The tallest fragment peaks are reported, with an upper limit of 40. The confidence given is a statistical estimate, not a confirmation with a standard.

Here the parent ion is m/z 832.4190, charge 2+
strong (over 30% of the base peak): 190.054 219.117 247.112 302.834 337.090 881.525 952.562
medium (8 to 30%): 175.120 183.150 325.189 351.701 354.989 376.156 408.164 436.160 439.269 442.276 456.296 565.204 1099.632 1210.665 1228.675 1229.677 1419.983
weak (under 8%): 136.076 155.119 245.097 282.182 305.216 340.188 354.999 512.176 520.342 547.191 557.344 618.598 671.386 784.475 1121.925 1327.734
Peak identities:
y1 175.120
y4 456.296
y5 557.344
y6 671.386
y7 784.475
y8 881.525
y9 952.562
y10 1099.632
y11 1228.675
y12 1327.734
b1 190.054
b2 337.090
b3 436.160
b4 565.204
y4-NH3 439.269
y11-H2O 1210.665
b4-H2O 547.191
a3 408.164
internal M[Oxidation]V-CO 219.117
internal M[Oxidation]V 247.112
internal APL 282.182
internal PLN 325.189
internal M[Oxidation]VE 376.156
y11 13C 1229.677
Interpretation: [Acetyl]-M[Oxidation]M[Oxidation]VEFAPLNTPLAR
Probability correct: 99%
Modifications: acetylation on the N-terminus, oxidation on M1 and oxidation on M2
Precursor error: +7.5 ppm
Intensity explained: 79%
Cleavages seen: 11 of 13
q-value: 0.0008
Stretches of unproven order: P11-A13

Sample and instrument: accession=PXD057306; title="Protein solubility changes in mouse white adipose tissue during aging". Biological source: Mus musculus. Recorded for this sample: run type: fraction series; material: white adipose tissue; fraction: basic pH reverse phase fraction 26. Peptides were generated by digestion with trypsin. The fragmentation method was HCD, and the measurements were made on Q Exactive HF.